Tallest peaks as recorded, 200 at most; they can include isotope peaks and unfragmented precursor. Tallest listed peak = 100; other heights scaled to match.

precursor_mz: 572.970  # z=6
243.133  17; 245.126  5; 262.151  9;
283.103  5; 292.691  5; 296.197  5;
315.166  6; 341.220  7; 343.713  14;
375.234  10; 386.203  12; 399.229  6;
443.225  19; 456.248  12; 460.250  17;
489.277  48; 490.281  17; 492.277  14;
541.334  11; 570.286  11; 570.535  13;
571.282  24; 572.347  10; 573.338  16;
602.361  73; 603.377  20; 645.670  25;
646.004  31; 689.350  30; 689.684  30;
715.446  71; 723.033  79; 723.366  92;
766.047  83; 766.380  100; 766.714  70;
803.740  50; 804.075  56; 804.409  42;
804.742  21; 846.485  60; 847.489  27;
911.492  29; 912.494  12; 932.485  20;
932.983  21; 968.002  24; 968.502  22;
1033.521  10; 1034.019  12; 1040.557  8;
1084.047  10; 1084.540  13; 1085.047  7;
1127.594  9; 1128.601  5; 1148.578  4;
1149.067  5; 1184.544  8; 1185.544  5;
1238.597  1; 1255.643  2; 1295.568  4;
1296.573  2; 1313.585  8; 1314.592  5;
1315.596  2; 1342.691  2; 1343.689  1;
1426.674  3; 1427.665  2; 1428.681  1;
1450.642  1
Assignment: LIKGEAGQNLLETMAHDRLSQSGHMLLNLSR
How sure: very high, 99%
Alternative assignments: none
Modified residues: none; Elemental formula: C145H246N46O46S2; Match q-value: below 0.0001; Species: Mus musculus; Neutral mass: 3431.776 Da; Order not shown by the fragments: L1-E5, A6-Q8, H16-L19, S20-Q21, S30-R31
Marked peaks:
* 243.133 = LE internal
* 245.126 = y_2-NH3
* 262.151 = y_2
* 315.166 = KGE internal
* 341.220 = NLL internal
* 375.234 = y_3
* 386.203 = KGEA internal
* 399.229 = b_8++
* 456.248 = b_9++
* 489.277 = y_4
* 490.281 = y_4 M+1
* 492.277 = y_8++
* 541.334 = b_5
* 602.361 = y_5
* 645.670 = y_17+++
* 646.004 = y_17+++ M+1
* 689.350 = y_18+++
* 689.684 = y_18+++ M+1
* 715.446 = y_6
* 723.033 = y_19+++
* 723.366 = y_19+++ M+1
* 766.047 = y_20+++
* 766.380 = y_20+++ M+1
* 766.714 = y_20+++ M+2
* 803.740 = y_21+++
* 804.075 = y_21+++ M+1
* 804.409 = y_21+++ M+2
* 804.742 = y_21+++ M+3
* 846.485 = y_7
* 847.489 = y_7 M+1
* 911.492 = b_9
* 912.494 = b_9 M+1
* 932.485 = y_16++
* 932.983 = y_16++ M+1
* 968.002 = y_17++
* 968.502 = y_17++ M+1
* 1033.521 = y_18++
* 1034.019 = y_18++ M+1
* 1040.557 = y_9
* 1084.047 = y_19++
* 1084.540 = y_19++ M+1
* 1085.047 = y_19++ M+2
* 1127.594 = y_10
* 1128.601 = y_10 M+1
* 1342.691 = y_12
* 1343.689 = y_12 M+1

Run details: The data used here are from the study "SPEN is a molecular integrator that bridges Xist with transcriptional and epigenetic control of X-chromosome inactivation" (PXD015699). Organism: Mus musculus. Recorded for this sample: material: nuclear extract; extract: GFP-trap immunoprecipitate. Cleavage enzyme: trypsin. Spectra were acquired by HCD fragmentation; the instrument was Q Exactive HF-X.